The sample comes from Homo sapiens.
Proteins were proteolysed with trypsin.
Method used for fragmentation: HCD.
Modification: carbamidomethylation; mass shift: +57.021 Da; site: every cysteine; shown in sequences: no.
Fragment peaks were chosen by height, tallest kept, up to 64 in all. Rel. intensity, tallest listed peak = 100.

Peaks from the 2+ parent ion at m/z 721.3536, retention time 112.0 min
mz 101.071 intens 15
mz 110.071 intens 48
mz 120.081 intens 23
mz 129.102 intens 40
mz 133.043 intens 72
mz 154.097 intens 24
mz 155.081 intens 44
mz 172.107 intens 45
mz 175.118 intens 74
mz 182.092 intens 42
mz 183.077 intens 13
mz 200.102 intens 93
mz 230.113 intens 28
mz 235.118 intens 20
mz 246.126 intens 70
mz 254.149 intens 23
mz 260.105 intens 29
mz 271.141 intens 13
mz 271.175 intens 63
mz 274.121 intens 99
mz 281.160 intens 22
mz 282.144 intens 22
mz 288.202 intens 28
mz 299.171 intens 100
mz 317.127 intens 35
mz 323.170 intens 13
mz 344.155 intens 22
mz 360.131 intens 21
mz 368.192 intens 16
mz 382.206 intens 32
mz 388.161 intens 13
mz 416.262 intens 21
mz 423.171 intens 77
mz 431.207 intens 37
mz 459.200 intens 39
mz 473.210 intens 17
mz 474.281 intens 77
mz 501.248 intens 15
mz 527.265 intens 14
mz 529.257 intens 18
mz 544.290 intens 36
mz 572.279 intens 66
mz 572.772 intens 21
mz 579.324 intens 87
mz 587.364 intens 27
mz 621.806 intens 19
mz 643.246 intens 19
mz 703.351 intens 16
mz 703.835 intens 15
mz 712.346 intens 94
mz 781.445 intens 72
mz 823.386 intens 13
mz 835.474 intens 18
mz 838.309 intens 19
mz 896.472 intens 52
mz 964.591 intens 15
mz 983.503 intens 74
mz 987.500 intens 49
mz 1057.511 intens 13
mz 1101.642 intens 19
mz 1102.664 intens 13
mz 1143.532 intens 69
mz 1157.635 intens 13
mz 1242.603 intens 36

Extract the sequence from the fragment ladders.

Since the precursor at m/z 721.3536 has charge 2+, its neutral mass is 1440.693 Da.

y ions in order from the C-terminus, measured from water plus a proton (19.018):
y1 175.118: +156.100 = R
y2 288.202: +113.084 = L/I
y3 474.281: +186.079 = W
y4 587.364: +113.083 = L/I
y6 781.445: +194.081 = tentatively G + H, order unknown
y7 896.472: +115.027 = a mass that would fit D
y8 983.503: +87.031 = S
y9 1143.532: +160.029 = C(+57.02)
y10 1242.603: +99.071 = V
Taking the last y ion from MH+ leaves 199.10 = tentatively A + Q, order unknown

The b ions, taken from the N-terminus, build up from a proton (1.007):
b2 200.102: +199.095 = tentatively A + Q, order unknown
b3 299.171: +99.069 = V
b4 459.200: +160.029 = C(+57.02)

That gives [199.095 Da]VCS[115.027 Da][194.081 Da]LWLR; these steps do not settle the rest. Leu and Ile weigh the same, so both are written L.

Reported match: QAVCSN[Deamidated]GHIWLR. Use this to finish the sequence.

QA accounts for the 199.095 gap (calc. 199.096).
N[Deamidated] accounts for the 115.027 gap (calc. 115.027).
GH accounts for the 194.081 gap (calc. 194.080).
Calculated mass 1440.693 Da; observed 1440.693 Da.

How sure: secure
Peak identities: 101.07 a1, 110.07 imm. H, 133.04 imm. C(cam), 172.11 a2, 175.12 y1, 182.09 b2-H2O, 183.08 b2-NH3, 200.10 b2, 260.11 internal VC, 271.18 a3, 281.16 b3-H2O, 282.14 b3-NH3, 288.20 y2, 299.17 b3, 431.21 a4, 459.20 b4, 474.28 y3, 587.36 y4, 621.81 y10(2+), 643.25 b6-H2O, 712.35 precursor-H2O(2+), 781.45 y6, 838.31 b8-NH3, 896.47 y7, 983.50 y8, 1143.53 y9, 1242.60 y10